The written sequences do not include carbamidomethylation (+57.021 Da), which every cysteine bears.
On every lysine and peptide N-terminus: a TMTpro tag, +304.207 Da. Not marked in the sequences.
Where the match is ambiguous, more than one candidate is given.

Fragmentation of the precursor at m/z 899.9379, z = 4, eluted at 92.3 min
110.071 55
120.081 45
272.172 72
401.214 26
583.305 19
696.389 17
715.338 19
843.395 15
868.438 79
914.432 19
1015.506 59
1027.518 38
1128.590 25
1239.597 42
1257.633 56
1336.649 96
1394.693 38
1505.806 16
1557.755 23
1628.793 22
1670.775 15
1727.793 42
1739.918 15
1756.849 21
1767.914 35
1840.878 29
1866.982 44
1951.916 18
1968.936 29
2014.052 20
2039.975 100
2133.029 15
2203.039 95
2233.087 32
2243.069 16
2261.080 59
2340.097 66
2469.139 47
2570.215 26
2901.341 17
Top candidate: no reliable match
Neutral mass: 3595.722 Da

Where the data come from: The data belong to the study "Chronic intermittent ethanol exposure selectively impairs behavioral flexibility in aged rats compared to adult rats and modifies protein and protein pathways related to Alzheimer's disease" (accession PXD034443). Taxonomy: Rattus norvegicus. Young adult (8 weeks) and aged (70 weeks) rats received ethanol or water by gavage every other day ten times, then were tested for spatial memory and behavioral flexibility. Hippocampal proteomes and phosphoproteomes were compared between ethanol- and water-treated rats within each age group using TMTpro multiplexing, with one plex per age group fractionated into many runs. Sample conditions: material: hippocampus; time: aged (70 weeks old at start); tmt mix: ethanol gavage and water gavage rats; fraction: 22. The proteins underwent trypsin digestion. Which instrument? Q Exactive HF.